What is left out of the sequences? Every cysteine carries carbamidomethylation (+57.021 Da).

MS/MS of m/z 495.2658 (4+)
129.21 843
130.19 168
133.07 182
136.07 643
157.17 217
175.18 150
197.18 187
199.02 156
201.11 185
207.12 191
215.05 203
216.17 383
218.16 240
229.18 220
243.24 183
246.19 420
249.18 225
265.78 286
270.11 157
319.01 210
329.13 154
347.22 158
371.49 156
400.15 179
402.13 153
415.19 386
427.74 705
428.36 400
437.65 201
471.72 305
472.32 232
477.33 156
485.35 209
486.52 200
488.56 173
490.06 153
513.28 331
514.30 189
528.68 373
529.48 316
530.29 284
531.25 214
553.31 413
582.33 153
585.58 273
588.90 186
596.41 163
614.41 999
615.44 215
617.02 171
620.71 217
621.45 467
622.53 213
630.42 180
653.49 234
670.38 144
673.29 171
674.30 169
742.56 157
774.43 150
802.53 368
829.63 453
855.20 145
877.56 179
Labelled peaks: {"129.21": "y1-H2O", "136.07": "immonium Y", "201.11": "y2-NH3", "218.16": "y2", "471.72": "y9 2+", "485.35": "a5", "513.28": "b5", "553.31": "y10 2+", "588.90": "y11 2+", "596.41": "y6-H2O", "614.41": "y6", "615.44": "y6 M+1", "653.49": "y12 2+", "673.29": "b6", "742.56": "y7", "829.63": "y8", "855.20": "y16 2+"}
Likeliest peptide: IREGGCEAYLSKPISVAK
ID confidence: almost certain, 99%
Runners-up: none found
Chemical formula: C86H144N24O27S | Calculated mass: 1977.0353 Da | Precursor mass error: -0.6 ppm | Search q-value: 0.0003 | Protein: Response regulator (BK022_20790, A0A1S1P5L4) | Location: 94-111

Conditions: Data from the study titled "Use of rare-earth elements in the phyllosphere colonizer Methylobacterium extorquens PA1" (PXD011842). The sample originates from Methylorubrum extorquens PA1. Recorded for this sample: strain: PA1; material: bacterial cells. The proteins were cleaved with trypsin. Run on Orbitrap Fusion, fragmented with HCD. Fragment m/z values are accurate only to about 0.5.